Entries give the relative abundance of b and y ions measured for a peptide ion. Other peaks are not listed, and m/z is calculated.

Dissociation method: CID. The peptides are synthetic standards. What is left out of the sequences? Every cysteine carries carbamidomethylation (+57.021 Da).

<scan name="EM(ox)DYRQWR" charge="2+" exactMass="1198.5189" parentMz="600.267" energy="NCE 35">
<mz>175.119 277.085 323.183 356.142 361.198 392.112 404.714 420.171 462.228 489.257 513.211 535.745 555.176 645.358 711.277 808.421 839.335 923.448 1025.415 1070.484</mz>
<rel>2 1 1 1 4 1 100 1 7 6 1 19 4 1 1 1 1 1 4 1</rel>
<label>"y1" "b2" "y4++" "b5++" "y2" "b3" "y5++" "b6++" "y6++" "y3" "b7++" "y7++" "b4" "y4" "b5" "y5" "b6" "y6" "b7" "y7"</label>
</scan>

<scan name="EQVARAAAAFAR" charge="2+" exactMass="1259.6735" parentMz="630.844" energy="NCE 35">
<mz>246.156 258.108 328.180 339.190 357.177 393.224 399.217 428.214 434.735 452.759 464.262 502.293 508.270 535.299 543.788 566.323 584.315 606.336 655.352 677.373 726.389 797.426 833.474 868.464 904.511 1003.580 1015.532 1086.569 1131.638</mz>
<rel>3 6 3 10 6 7 3 8 2 6 11 12 1 14 3 100 50 23 12 48 5 7 4 21 1 1 15 43 3</rel>
<label>"y2" "b2" "b6++" "y7++" "b3" "y3" "b8++" "b4" "b9++" "y9++" "y4" "y10++" "b10++" "y5" "b11++" "y11++" "b5" "y6" "b6" "y7" "b7" "b8" "y8" "b9" "y9" "y10" "b10" "b11" "y11"</label>
</scan>

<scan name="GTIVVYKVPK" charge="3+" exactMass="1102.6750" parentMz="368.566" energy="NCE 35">
<mz>147.113 159.076 172.121 236.168 244.166 272.160 317.700 343.234 367.234 381.231 416.768 430.766 470.297 471.329 473.310 479.292 523.834 633.361 634.392 733.461 761.456 860.524</mz>
<rel>1 13 1 1 1 1 3 2 1 1 15 1 5 2 100 2 6 1 2 2 1 1</rel>
<label>"y1" "b2" "y3++" "y4++" "y2" "b3" "y5++" "y3" "y6++" "b7++" "y7++" "b8++" "b5" "y4" "y8++" "b9++" "y9++" "b6" "y5" "y6" "b7" "b8"</label>
</scan>

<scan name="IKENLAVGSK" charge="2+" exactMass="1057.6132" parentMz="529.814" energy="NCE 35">
<mz>231.140 234.145 242.186 291.166 335.200 371.229 390.235 409.224 413.245 456.761 461.272 473.272 485.272 574.356 598.356 669.393 688.399 768.461 817.441 825.483 912.515 945.536</mz>
<rel>1 1 10 10 1 7 6 2 1 2 8 55 2 4 4 4 17 9 100 2 7 3</rel>
<label>"y5++" "y2" "b2" "y3" "b6++" "b3" "y4" "y8++" "b8++" "b9++" "y5" "y9++" "b4" "y6" "b5" "b6" "y7" "b7" "y8" "b8" "b9" "y9"</label>
</scan>

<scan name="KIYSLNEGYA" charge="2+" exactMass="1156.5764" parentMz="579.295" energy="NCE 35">
<mz>242.186 253.118 310.140 360.208 405.250 439.182 453.240 492.282 534.772 553.225 605.366 666.309 719.409 753.341 848.451 905.473 916.405 1029.489 1068.536</mz>
<rel>3 6 4 1 20 7 6 6 100 25 27 5 11 23 14 33 10 1 11</rel>
<label>"b2" "y2" "y3" "b6++" "b3" "y4" "b8++" "b4" "b9++" "y5" "b5" "y6" "b6" "y7" "b7" "b8" "y8" "y9" "b9"</label>
</scan>

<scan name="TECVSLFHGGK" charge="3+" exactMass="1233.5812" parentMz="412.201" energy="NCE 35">
<mz>131.081 147.113 199.611 204.134 231.098 261.156 273.145 329.687 373.203 391.128 398.215 422.737 487.724 490.197 502.753 544.745 545.283 567.274 577.229 658.367 690.313 745.399 837.381 844.468</mz>
<rel>1 1 1 1 17 2 2 1 8 3 3 6 1 1 100 1 3 6 1 1 1 6 1 1</rel>
<label>"y3++" "y1" "y4++" "y2" "b2" "y3" "y5++" "y6++" "y7++" "b3" "y4" "y8++" "b8++" "b4" "y9++" "b10++" "y5" "y10++" "b5" "y6" "b6" "y7" "b7" "y8"</label>
</scan>

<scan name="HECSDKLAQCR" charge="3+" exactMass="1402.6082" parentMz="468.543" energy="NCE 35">
<mz>168.078 175.119 214.073 232.108 267.109 324.168 335.150 388.216 427.139 435.692 463.208 489.245 514.171 534.245 535.240 569.261 615.255 629.198 633.782 647.329 757.293 775.424 870.377 890.451 941.415 977.483 1069.473</mz>
<rel>1 5 1 2 25 13 15 19 56 44 70 6 7 100 28 69 6 40 59 48 25 2 1 1 1 1 1</rel>
<label>"y2++" "y1" "b3++" "y3++" "b2" "y5++" "y2" "y6++" "b3" "b7++" "y3" "y8++" "b4" "y4" "b9++" "y9++" "b10++" "b5" "y10++" "y5" "b6" "y6" "b7" "y7" "b8" "y8" "b9"</label>
</scan>

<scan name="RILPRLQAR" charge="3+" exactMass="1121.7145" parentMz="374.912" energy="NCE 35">
<mz>175.119 187.611 192.142 240.668 244.153 246.156 270.192 318.719 322.204 370.730 374.215 375.261 383.277 427.272 439.290 474.809 480.329 483.814 487.299 636.430 740.453 749.514 853.537 877.573</mz>
<rel>50 1 1 2 5 19 19 47 5 5 1 2 48 39 33 34 6 100 46 1 1 1 1 1</rel>
<label>"y1" "y3++" "b3++" "b4++" "y4++" "y2" "b2" "b5++" "y5++" "y6++" "y3" "b6++" "b3" "y7++" "b7++" "b8++" "b4" "y8++" "y4" "b5" "y6" "b6" "y7" "b7"</label>
</scan>

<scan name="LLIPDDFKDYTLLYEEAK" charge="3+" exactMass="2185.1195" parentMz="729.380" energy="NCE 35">
<mz>218.150 227.175 340.259 347.193 376.695 433.237 471.768 476.235 483.761 529.282 552.339 565.292 610.814 639.298 661.337 667.366 686.853 717.879 752.383 760.388 774.421 814.435 817.901 855.953 865.467 875.415 920.474 923.941 942.529 966.514 980.483 984.996 1020.514 1037.025 1057.556 1129.578 1220.620 1244.604 1321.667 1372.699 1434.751 1519.768 1547.836 1634.795</mz>
<rel>1 5 4 1 1 1 1 1 1 1 1 1 1 6 1 1 1 2 4 2 2 1 1 1 2 1 1 100 1 1 27 1 1 1 1 1 1 1 1 1 1 1 1 1</rel>
<label>"y2" "b2" "b3" "y3" "y6++" "y7++" "b8++" "y4" "y8++" "b9++" "b5" "y9++" "b10++" "y5" "b11++" "b6" "y11++" "b12++" "y6" "y12++" "b13++" "b7" "y13++" "b14++" "y7" "y14++" "b15++" "y15++" "b8" "y8" "y16++" "b16++" "b17++" "y17++" "b9" "y9" "b10" "y10" "b11" "y11" "b12" "y12" "b13" "y13"</label>
</scan>

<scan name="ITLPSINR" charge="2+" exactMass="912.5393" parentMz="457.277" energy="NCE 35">
<mz>175.119 215.139 245.143 289.162 293.669 328.223 350.211 400.735 402.246 425.276 489.278 512.308 586.331 625.392 699.415 739.435 800.462</mz>
<rel>1 12 1 2 5 5 40 2 1 2 3 1 100 1 40 1 3</rel>
<label>"y1" "b2" "y4++" "y2" "y5++" "b3" "y6++" "y7++" "y3" "b4" "y4" "b5" "y5" "b6" "y6" "b7" "y7"</label>
</scan>

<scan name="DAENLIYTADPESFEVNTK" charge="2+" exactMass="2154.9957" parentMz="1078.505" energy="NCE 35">
<mz>316.114 362.203 430.157 461.272 543.241 583.272 590.314 656.325 669.315 737.383 750.846 807.388 819.388 824.415 920.436 953.457 985.473 991.473 1020.992 1050.510 1106.500 1165.537 1203.553 1236.574 1332.595 1337.622 1419.627 1500.685 1566.696 1613.769 1695.738 1726.853 1794.807 1840.896 1908.850 1969.939</mz>
<rel>1 8 3 8 23 1 9 32 1 6 1 2 22 10 19 2 2 27 2 97 15 100 1 48 4 75 3 90 4 18 4 2 10 1 3 1</rel>
<label>"b3" "y3" "b4" "y4" "b5" "y10++" "y5" "b6" "y12++" "y6" "y13++" "y14++" "b7" "y7" "b8" "y8" "y17++" "b9" "y18++" "y9" "b10" "y10" "b11" "y11" "b12" "y12" "b13" "y13" "b14" "y14" "b15" "y15" "b16" "y16" "b17" "y17"</label>
</scan>

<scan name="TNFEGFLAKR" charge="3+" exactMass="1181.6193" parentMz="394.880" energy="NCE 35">
<mz>152.111 175.119 187.629 216.098 244.171 303.214 346.216 363.166 374.251 410.737 484.272 487.335 492.209 541.293 549.230 634.404 691.425 696.299 809.383 820.468 880.420</mz>
<rel>1 1 1 12 1 1 25 2 4 9 100 1 1 13 1 1 1 1 1 1 1</rel>
<label>"y2++" "y1" "y3++" "b2" "y4++" "y2" "y6++" "b3" "y3" "y7++" "y8++" "y4" "b4" "y9++" "b5" "y5" "y6" "b6" "b7" "y7" "b8"</label>
</scan>